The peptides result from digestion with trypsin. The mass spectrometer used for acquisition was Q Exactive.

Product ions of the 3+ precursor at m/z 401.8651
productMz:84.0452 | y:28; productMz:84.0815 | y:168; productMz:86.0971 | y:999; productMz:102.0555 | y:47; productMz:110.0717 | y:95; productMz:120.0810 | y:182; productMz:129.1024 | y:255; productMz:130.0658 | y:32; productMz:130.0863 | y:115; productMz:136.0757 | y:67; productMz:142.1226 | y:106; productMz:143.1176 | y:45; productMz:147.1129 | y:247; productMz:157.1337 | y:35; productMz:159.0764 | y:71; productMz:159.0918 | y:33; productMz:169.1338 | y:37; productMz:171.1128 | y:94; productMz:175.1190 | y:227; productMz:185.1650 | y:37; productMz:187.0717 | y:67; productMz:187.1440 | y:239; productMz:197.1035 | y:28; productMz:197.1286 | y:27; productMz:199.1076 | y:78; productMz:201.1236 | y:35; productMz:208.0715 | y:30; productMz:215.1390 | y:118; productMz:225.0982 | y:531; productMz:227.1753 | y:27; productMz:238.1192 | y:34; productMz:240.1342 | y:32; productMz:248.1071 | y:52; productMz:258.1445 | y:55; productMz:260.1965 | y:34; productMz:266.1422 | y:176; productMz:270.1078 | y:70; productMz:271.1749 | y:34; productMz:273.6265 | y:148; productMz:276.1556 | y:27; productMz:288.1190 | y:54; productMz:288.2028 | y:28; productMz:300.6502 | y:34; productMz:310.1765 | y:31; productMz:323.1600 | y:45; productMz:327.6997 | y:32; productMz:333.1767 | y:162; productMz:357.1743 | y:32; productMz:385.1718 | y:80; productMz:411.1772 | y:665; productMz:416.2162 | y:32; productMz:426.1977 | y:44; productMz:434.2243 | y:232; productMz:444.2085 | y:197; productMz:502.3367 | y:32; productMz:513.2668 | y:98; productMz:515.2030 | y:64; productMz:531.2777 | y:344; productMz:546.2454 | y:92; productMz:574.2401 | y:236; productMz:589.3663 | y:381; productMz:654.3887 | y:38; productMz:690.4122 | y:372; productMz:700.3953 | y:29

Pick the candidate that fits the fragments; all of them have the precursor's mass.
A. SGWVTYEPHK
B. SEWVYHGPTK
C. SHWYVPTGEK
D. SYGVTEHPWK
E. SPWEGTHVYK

C, SHWYVPTGEK. Matched b and y fragment ions: 1 for A, 1 for B, 9 for C, 1 for D and 2 for E.

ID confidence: firm
Matched peaks: y1 (147.1129), y2 (276.1556), y3 (333.1767), y4 (434.2243), y5 (531.2777), y5^2 (266.1422), b2 (225.0982), b3 (411.1772), b4 (574.2401), y1-H2O (129.1024), y1-NH3 (130.0863), y2-H2O (258.1445), y2-NH3^2 (130.0658), y4-H2O (416.2162), y5-H2O (513.2668), a2 (197.1035), a4 (546.2454), internal TGE-H2O (270.1078), internal TGE (288.1190), internal PTGE (385.1718), Imm-E-H2O (84.0452), Imm-K-NH3 (84.0815), Imm-E (102.0555), Imm-H (110.0717), Imm-Y (136.0757), Imm-W (159.0918)